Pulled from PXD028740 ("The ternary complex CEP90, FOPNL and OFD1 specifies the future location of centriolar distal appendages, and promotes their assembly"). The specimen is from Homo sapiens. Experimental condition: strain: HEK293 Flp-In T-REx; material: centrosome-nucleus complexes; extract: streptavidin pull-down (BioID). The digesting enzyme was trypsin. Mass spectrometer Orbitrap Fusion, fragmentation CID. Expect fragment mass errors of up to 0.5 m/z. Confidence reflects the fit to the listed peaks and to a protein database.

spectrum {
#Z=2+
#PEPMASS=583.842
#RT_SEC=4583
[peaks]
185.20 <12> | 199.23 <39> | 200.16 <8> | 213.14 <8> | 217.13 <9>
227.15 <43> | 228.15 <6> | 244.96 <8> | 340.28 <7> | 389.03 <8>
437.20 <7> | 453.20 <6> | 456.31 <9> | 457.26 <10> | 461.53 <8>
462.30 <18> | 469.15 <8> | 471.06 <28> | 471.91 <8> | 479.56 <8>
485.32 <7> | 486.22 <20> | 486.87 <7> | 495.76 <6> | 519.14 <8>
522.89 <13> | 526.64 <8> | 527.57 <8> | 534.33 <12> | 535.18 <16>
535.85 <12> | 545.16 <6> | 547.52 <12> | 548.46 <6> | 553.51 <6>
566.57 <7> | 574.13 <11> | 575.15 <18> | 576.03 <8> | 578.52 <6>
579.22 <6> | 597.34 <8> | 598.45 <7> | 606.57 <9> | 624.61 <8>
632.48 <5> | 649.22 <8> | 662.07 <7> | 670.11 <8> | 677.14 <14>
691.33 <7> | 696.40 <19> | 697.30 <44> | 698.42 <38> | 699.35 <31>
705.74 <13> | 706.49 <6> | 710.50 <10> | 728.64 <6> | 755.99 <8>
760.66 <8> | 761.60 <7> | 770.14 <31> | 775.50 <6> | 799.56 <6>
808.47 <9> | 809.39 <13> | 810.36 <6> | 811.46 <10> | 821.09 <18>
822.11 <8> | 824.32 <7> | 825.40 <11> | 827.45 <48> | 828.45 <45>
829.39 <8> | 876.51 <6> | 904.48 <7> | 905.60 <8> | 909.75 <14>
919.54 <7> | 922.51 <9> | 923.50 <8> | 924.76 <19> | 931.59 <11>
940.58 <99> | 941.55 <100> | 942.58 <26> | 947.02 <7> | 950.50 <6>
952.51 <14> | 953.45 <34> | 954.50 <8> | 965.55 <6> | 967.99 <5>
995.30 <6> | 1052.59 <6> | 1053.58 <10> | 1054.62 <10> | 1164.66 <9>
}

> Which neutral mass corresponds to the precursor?
It is 1165.669 Da, since (m/z − 1.00728) × 2 gives that value.

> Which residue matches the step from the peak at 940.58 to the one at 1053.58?
The observed gap, 113.00, agrees with the residue mass of leucine or isoleucine (L/I), 113.08.

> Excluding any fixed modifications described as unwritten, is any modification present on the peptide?
No, none.

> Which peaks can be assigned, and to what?
  486.22 y4
  698.42 y6 +PD
  827.45 y7 +E
  940.58 y8 +L
  471.06 y8²⁺
  1053.58 y9 +I
  527.57 y9²⁺
  227.15 b2 +II
  809.39 b7
  922.51 y8-H2O
  905.60 b8-H2O
  199.23 a2
  575.15 p-H2O²⁺

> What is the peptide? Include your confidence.
IILEPDKNPK
Estimated confidence: 99%

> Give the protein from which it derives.
Exosome complex component RRP45 (EXOSC9, Q06265), residues 400 to 409.

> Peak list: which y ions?
y4, y6, y7, y8 and y9.

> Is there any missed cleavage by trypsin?
Yes, 1: after K7.